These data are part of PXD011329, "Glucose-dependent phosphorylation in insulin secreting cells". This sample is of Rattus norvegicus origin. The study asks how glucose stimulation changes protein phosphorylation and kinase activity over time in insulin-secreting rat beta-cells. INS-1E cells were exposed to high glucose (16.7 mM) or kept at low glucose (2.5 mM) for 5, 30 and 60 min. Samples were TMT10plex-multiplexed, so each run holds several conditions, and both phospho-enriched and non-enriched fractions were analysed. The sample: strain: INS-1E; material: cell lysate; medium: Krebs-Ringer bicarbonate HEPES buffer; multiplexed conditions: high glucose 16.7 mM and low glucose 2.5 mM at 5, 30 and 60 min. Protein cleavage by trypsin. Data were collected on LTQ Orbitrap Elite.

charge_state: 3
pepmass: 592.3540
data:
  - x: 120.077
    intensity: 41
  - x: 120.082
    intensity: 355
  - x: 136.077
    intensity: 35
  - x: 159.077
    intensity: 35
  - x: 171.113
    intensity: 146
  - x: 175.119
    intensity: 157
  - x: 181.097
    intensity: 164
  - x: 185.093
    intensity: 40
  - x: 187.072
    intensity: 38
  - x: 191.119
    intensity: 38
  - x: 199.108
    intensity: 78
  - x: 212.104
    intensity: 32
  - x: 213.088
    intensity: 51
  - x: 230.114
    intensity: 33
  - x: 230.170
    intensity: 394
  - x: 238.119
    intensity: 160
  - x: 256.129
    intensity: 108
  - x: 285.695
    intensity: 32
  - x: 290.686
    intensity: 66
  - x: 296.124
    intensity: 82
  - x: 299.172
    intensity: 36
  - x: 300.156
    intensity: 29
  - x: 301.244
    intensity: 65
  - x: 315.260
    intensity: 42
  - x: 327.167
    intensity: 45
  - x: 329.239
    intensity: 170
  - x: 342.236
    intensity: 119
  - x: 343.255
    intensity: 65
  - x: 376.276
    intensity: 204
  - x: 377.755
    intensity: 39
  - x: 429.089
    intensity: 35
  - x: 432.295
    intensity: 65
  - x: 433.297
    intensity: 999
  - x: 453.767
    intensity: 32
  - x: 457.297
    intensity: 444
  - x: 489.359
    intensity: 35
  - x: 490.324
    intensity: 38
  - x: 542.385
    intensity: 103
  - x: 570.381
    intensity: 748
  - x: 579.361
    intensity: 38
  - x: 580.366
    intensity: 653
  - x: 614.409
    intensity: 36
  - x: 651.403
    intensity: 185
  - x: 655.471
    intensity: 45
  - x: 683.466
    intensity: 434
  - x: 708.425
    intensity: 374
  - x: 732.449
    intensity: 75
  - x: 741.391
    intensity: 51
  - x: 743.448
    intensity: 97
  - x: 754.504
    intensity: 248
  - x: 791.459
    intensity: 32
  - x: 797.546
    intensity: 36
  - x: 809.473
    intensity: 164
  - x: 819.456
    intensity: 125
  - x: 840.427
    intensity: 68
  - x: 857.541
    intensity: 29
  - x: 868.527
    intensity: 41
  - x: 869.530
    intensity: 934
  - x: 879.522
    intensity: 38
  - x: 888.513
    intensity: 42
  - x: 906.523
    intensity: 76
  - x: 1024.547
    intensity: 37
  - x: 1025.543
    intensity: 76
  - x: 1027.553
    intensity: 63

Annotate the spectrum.
433.297  y2
869.530  b6
570.381  b3
580.366  y3
457.297  b2
683.466  b4
230.170  cleaved tag
708.425  y5
120.082  imm(F)
754.504  b5
376.276  y1
651.403  y4
329.239  b1
809.473  y6
181.097  internal-PT-H2O
238.119  internal-PTG-H2O
171.113  internal-PT-CO
256.129  internal-PTG
542.385  a3
199.108  internal-PT
906.523  y7
290.686  y3^2
301.244  a1
213.088  internal-DP
655.471  a4
327.167  internal-PTGA
888.513  y7-H2O
185.093  internal-DP-CO
187.072  internal-AD
159.077  internal-TG
230.114  internal-TGA
791.459  y6-H2O
212.104  internal-TGA-H2O
453.767  y7^2
300.156  internal-LAD

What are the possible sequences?
[+229.1629]-VQLLADPTGAFGK[+229.1629]
Est. probability: 0.99